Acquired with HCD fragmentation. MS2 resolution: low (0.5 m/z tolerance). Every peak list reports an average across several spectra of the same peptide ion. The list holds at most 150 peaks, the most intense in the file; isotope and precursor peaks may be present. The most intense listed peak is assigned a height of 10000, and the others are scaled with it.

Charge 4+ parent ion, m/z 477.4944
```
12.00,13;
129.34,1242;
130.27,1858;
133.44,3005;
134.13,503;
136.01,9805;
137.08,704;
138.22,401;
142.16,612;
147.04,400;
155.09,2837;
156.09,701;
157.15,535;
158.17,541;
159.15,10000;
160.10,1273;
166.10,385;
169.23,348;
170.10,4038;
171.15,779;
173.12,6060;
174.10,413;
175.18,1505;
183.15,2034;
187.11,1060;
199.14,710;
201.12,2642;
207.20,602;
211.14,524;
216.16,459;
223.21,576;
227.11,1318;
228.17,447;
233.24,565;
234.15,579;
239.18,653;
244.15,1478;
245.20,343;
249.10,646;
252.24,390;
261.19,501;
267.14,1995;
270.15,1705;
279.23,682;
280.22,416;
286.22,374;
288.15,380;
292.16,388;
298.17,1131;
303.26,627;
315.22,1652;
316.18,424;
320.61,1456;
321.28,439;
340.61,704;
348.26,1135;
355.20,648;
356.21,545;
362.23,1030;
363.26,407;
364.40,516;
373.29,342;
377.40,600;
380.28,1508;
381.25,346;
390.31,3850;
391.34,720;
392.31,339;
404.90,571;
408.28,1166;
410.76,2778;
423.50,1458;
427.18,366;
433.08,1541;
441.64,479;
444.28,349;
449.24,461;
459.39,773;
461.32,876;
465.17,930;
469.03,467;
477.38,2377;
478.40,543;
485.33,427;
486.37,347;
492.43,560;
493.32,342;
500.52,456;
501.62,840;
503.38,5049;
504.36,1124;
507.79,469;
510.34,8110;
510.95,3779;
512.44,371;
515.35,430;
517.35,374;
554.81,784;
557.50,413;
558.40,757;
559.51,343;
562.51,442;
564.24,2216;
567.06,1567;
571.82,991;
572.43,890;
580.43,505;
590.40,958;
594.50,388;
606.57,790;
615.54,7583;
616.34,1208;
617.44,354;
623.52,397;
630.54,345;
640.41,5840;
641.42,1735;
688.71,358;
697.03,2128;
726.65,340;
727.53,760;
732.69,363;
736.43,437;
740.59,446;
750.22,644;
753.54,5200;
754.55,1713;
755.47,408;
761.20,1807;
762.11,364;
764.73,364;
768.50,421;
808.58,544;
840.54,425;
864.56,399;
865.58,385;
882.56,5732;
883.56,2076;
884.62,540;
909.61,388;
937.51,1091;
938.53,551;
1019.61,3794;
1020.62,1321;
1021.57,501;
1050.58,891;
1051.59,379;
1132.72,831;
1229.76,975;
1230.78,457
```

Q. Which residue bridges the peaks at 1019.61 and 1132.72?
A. Gap of 113.11 observed, consistent with residue mass 113.08 for leucine or isoleucine (L/I).

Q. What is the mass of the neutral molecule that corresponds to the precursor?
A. Multiplying (m/z − 1.00728) by 4 gives a neutral mass of 1905.948 Da.

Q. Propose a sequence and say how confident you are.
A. AEWGAYPIHEIHLSQR
Match confidence: 99%
Alternative assignments: none in contention

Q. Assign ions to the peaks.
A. 159.15 is imm W | 136.01 is imm Y | 510.34 is y8++ | 615.54 is y10++ | 173.12 is a2 | 640.41 is y5 | 882.56 is y7 | 753.54 is y6 | 503.38 is y4 | 390.31 is y3 | 1019.61 is y8 | 410.76 is y10+++ | 201.12 is b2 | 697.03 is y11++ | 883.56 is y7 13C | 183.15 is b2-H2O | 761.20 is y13++ | 641.42 is y5 13C | 754.55 is y6 13C | 567.06 is y9++ | 175.18 is y1 | 1020.62 is y8 13C | 504.36 is y4 13C | 1229.76 is y10 | 465.17 is y11+++ | 1132.72 is y9 | 391.34 is y3 13C | 303.26 is y2 | 158.17 is y1-NH3 | 1230.78 is y10 13C | 515.35 is b5 | 485.33 is y4-H2O | 864.56 is y7-H2O | 286.22 is y2-NH3 | 444.28 is b4 | 373.29 is y3-NH3